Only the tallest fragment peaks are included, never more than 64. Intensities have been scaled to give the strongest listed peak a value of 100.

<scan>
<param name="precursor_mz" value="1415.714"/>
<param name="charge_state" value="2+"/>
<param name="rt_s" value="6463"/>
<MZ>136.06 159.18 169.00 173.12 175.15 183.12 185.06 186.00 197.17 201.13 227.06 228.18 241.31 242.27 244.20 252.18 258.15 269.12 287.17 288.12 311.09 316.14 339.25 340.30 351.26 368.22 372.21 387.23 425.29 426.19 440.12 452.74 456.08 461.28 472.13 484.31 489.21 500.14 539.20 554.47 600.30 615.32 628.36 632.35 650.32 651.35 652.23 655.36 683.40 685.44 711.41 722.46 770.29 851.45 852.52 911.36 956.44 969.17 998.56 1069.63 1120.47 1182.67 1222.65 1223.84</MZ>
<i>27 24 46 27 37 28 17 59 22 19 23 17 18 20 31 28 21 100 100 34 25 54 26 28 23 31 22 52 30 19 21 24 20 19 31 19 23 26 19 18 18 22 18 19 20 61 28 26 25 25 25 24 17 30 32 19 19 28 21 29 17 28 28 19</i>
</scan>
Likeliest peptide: ANTVPAFALGDYEWILAFEAPELHR
Confidence in the match: 99%
Mods: none; Theoretical neutral mass: 2829.4126 Da; Matched intensity: 39%; Source protein: Coproheme decarboxylase (chdC, A0QW25); Species: Mycolicibacterium smegmatis
Peaks accounted for:
287.17: b3+
269.12: b3-H2O+
651.35: y5+
186.00: b2+
169.00: b2-NH3+
175.15: y1+
368.22: b4-H2O+
425.29: y3+
851.45: y7+
1069.63: y9+
1182.67: y10+
652.23: y5+ M+1
136.06: imm. Y
683.40: b7-H2O+
722.46: y6+
159.18: imm. W
998.56: y8+
554.47: y4+ or b6+

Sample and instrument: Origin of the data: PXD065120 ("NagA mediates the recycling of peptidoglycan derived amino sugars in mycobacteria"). The biological material was derived from Mycolicibacterium smegmatis. Digestion enzyme: trypsin. Measured on Orbitrap Fusion. Fragment tolerance: 0.5 m/z.